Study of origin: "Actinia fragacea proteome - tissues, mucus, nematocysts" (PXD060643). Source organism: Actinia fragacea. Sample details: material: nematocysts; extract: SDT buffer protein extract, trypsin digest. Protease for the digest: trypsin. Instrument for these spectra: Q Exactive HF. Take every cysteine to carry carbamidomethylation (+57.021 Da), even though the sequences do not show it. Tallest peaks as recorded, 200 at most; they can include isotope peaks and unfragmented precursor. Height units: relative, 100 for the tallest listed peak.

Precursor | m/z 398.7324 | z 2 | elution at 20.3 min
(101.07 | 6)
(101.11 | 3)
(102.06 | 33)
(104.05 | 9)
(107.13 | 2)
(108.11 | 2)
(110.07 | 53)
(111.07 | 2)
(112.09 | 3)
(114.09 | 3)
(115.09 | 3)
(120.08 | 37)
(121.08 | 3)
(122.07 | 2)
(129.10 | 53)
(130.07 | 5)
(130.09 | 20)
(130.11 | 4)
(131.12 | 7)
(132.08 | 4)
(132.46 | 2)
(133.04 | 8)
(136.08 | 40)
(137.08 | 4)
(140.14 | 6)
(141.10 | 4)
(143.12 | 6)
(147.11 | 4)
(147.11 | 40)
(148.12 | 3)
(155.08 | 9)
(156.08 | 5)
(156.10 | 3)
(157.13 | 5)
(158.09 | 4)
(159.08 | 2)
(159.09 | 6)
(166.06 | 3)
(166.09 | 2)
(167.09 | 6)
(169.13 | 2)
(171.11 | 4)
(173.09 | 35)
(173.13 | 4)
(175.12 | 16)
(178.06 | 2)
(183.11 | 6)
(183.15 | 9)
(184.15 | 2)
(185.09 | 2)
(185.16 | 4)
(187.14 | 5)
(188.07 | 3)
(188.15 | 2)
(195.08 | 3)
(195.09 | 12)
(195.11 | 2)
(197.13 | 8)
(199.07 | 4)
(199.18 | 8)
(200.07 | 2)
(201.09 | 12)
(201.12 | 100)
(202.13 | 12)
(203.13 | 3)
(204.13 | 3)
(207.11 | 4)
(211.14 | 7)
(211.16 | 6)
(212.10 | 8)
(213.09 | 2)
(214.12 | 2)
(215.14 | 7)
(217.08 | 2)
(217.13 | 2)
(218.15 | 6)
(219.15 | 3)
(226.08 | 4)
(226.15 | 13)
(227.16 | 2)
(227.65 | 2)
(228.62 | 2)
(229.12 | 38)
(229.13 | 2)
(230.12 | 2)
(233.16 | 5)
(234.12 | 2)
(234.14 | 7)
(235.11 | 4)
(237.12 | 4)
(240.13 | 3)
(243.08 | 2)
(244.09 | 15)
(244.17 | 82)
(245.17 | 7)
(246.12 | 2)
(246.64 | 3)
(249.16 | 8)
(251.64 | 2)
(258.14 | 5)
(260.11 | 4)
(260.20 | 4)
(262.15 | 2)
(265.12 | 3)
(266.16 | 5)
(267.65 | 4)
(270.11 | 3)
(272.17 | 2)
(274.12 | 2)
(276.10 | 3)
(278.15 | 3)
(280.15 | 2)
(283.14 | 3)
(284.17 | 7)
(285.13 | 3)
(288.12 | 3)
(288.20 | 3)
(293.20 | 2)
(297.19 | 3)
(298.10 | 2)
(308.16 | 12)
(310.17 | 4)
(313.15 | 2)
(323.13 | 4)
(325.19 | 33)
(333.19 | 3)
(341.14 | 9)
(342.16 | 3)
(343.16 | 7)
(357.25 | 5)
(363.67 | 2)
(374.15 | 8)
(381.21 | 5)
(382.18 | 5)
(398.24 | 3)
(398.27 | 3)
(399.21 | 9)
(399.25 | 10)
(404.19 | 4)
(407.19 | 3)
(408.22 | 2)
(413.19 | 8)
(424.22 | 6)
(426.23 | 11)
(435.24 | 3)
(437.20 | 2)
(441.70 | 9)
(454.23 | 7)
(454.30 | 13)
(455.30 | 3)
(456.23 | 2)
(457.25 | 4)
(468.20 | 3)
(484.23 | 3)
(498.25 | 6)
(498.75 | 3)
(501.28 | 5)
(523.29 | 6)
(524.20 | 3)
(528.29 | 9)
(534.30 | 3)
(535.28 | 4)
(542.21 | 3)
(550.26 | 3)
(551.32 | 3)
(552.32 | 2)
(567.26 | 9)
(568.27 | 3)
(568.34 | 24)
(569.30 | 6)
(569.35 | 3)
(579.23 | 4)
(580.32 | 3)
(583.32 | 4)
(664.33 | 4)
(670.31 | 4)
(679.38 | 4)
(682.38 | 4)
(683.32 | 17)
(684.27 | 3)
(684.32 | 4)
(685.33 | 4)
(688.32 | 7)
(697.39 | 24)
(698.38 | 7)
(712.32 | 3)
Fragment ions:
ion	m/z
y1 +K	147.11
y2 +P	244.17
y3 +I	357.25
y4 +P	454.30
y4²⁺	227.65
y5 +N	568.34
y6 +E	697.39
b2 +VE	229.12
b3 +N	343.16
y1-H2O	129.10
y1-NH3	130.09
y2-H2O	226.15
y5-NH3	551.32
y6-H2O	679.38
b5-H2O	535.28
a2	201.12
ENP-H2O internal	323.13
NPI internal	325.19
ENP internal	341.14
ENPI internal	454.23
immonium K	101.11
immonium E	102.06
y1-H2O M+1	130.11
y1 M+1	148.12
a2 M+1	202.13
a2 M+2	203.13
y2-H2O M+1	227.16
b2 M+1	230.12
y2 M+1	245.17
y4 M+1	455.30
y5 M+1	569.35
y6 M+1	698.38
Candidate sequences:
1. VENPIPK, probability 99%
Molecular formula: C36H61N9O11
Theoretical neutral mass: 795.4491 Da
Mass error: +1.5 ppm
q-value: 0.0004
From protein: Uncharacterized protein LOC116293550 (LOC116293550, A0A6P8HW98)